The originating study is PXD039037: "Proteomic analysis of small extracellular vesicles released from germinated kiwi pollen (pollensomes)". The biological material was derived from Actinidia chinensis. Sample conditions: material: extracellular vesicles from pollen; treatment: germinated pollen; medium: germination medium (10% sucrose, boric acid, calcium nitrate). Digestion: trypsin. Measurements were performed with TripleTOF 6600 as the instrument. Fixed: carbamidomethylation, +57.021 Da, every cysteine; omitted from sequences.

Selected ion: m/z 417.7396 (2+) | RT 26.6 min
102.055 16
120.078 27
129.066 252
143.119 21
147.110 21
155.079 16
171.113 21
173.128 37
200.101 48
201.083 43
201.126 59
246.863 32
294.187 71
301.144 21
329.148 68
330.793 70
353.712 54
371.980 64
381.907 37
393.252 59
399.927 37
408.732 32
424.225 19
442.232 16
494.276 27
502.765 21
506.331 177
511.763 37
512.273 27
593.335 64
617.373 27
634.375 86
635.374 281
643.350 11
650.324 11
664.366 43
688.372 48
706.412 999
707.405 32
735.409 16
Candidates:
#1 GAAEIVFK (0.99)
Mods: none
Chemical formula: C39H63N9O11
Calculated mass: 833.4647 Da
Share of listed intensity explained: 69%
Observed mass: 833.465 Da
Order not fixed by the main ion series: G1-A2, V6-F7
Fragment matches: 102.055 imm E, 129.066 b2, 147.110 y1, 200.101 b3, 329.148 b4, 353.712 y6++, 393.252 y3, 408.732 precursor-H2O++, 424.225 b5-H2O, 442.232 b5, 506.331 y4, 617.373 y5-H2O, 635.374 y5, 688.372 b7, 706.412 y6